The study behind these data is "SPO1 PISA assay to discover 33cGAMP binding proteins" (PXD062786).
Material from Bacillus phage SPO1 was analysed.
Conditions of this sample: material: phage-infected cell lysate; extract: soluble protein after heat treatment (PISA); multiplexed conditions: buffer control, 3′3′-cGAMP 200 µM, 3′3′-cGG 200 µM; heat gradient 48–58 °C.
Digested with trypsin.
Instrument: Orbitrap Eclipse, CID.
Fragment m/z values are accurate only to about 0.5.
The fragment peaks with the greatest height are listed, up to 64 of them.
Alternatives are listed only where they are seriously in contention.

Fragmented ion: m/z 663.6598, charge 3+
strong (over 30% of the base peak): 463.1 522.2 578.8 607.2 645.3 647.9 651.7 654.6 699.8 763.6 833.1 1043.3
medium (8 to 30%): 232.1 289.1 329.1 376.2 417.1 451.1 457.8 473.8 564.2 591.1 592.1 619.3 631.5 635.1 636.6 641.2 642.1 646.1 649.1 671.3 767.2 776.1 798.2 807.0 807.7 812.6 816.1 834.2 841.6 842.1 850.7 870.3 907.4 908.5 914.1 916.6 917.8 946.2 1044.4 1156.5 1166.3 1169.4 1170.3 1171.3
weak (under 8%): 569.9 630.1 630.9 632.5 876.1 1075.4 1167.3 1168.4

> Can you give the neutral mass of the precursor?
Evaluating 3 × (m/z − 1.00728) gives 1987.958 Da.

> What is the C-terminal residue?
Arginine, i.e. R.

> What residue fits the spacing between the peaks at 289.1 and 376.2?
Between the peaks lies a gap of 87.1, matching serine (S), for which the residue mass is 87.0.

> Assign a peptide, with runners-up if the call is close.
[TMTpro]-ESM[Oxidation]VFEIGQGQSSGGR
Posterior probability: 99%

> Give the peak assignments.
289.1  y(3)
376.2  y(4)
463.1  y(5)
591.1  y(6)
647.9  y(7)
776.1  y(8)
833.1  y(9)
417.1  y(9)++
946.2  y(10)
473.8  y(10)++
1075.4  y(11)
767.2  b(4)
914.1  b(5)
1043.3  b(6)
522.2  b(6)++
1156.5  b(7)
578.8  b(7)++
607.2  b(8)++
671.3  b(9)++
699.8  b(10)++
763.6  b(11)++
807.7  b(12)++
850.7  b(13)++
630.1  y(7)-H2O
798.2  b(12)-H2O++
870.3  b(14)-H2O++
232.1  y(2) or y(5)++
649.1  y(7) isotope
834.2  y(9) isotope
1044.4  b(6) isotope

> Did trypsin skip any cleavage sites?
It has none.

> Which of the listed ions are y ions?
y3, y4, y5, y6, y7, y8, y9, y10 and y11.

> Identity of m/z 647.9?
For m/z 647.9, the assignment is y(7): the last 7 residues (GQSSGGR), charge 1+.

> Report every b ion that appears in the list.
b4, b5, b6, b7, b8, b9, b10, b11, b12 and b13.